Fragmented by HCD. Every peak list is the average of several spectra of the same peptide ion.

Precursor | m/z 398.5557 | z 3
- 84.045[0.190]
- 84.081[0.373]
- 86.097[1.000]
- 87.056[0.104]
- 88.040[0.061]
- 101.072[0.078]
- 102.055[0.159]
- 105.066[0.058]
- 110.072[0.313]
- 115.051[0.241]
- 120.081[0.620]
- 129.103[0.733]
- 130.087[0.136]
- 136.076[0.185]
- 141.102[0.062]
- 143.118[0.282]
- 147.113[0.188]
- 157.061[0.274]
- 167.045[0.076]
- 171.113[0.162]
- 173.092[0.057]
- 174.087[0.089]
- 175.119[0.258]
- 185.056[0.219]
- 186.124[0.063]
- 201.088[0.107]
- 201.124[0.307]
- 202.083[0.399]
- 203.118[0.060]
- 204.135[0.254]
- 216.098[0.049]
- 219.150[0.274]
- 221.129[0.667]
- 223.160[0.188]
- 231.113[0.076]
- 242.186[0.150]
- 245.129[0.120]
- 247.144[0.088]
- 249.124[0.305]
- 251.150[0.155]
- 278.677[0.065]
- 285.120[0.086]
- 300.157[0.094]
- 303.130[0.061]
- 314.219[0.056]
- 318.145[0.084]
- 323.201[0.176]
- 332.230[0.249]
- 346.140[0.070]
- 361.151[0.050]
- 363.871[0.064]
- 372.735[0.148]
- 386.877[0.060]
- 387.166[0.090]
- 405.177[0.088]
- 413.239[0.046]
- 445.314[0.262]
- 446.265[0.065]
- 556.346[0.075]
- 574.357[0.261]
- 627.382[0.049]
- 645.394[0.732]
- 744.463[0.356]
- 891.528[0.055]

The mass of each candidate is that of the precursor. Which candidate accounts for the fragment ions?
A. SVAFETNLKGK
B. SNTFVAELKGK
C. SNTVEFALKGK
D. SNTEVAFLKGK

The answer is B.

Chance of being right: 99%
Fragment annotation: 84.045 imm E-H2O; 84.081 imm K-NH3; 86.097 imm L/I; 87.056 imm N; 102.055 imm E; 120.081 imm F; 129.103 y1-H2O; 130.087 y1-NH3; 143.118 internal-VA-CO; 147.113 y1; 171.113 internal-VA; 173.092 internal-AE-CO; 174.087 a2; 185.056 b2-NH3; 186.124 y2-H2O; 201.088 internal-AE; 202.083 b2; 204.135 y2; 216.098 internal-NT; 219.150 internal-FV-CO; 221.129 internal-TF-CO; 223.160 y4++; 231.113 internal-TF-H2O; 242.186 internal-LK; 247.144 internal-FV; 249.124 internal-TF; 278.677 y5-H2O++; 285.120 b3-H2O; 300.157 internal-VAE; 303.130 b3; 314.219 y3-H2O; 323.201 y6++; 332.230 y3; 372.735 y7++; 413.239 internal-VAEL; 445.314 y4; 446.265 y8++; 556.346 y5-H2O; 574.357 y5; 627.382 y6-H2O; 645.394 y6; 744.463 y7; 891.528 y8